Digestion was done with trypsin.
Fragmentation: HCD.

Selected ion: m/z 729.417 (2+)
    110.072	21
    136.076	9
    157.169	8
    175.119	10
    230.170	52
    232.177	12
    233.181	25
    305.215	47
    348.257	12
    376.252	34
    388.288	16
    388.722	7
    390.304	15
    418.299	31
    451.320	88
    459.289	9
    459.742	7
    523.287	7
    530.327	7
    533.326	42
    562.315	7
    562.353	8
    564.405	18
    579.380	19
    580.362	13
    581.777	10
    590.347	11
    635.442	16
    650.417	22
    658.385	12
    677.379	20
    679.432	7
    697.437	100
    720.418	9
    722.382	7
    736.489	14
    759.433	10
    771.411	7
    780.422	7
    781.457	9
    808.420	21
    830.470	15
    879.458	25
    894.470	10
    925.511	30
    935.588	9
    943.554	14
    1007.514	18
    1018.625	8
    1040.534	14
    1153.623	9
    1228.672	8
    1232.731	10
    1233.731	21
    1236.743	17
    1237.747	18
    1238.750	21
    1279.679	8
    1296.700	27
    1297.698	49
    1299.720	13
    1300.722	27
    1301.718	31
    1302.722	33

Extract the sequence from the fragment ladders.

Precursor: m/z 729.417; charge: 2+; neutral mass: 1456.819 Da.

y series, read from the C-terminus, starting from water plus a proton (19.018):
y1 451.320: +432.302 = K(+304.21)
y2 579.380: +128.060 = Q
y3 650.417: +71.037 = A
y4 781.457: +131.040 = M
y6 925.511: +144.054 = a gap, perhaps G + S
y7 1040.534: +115.023 = D
From the end of the y ladder to the whole peptide (MH+): 417.29 = L/I with the terminal +304.21

The b-ion series, read from the N-terminus, with a start of 1.007 (one proton):
b1 418.299: +417.292 = L/I with the terminal +304.21
b2 533.326: +115.027 = D
b3 590.347: +57.021 = G
b4 677.379: +87.032 = S
b5 808.420: +131.041 = M
b6 879.458: +71.038 = A
b7 1007.514: +128.056 = Q
Taking water and the last b ion from MH+ leaves 432.30 = K(+304.21)

Peptide: [TMTpro]-LDGSMAQK[TMTpro] | calculated mass: 1456.820 Da. Telling L from I takes more than these masses.

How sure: 99%
Explained peaks: {"cleaved tag": 305.22, "a1": 390.30, "b1": 418.30, "y1": 451.32, "b2": 533.33, "a3": 562.35, "y2": 579.38, "b3": 590.35, "y3": 650.42, "b4": 677.38, "parent-18(2+)": 720.42, "a5": 780.42, "y4": 781.46, "b5": 808.42, "b6": 879.46, "y6": 925.51, "b7": 1007.51, "y7": 1040.53}
Probable co-eluting peptide: [TMTpro]-AM[Oxidation]AQTAIK[TMTpro], 2+, precursor 729.44. Ions: b2 523.29, y2 564.41, y3 635.44, b4 722.38, y4 736.49, b6 894.47, y6 935.59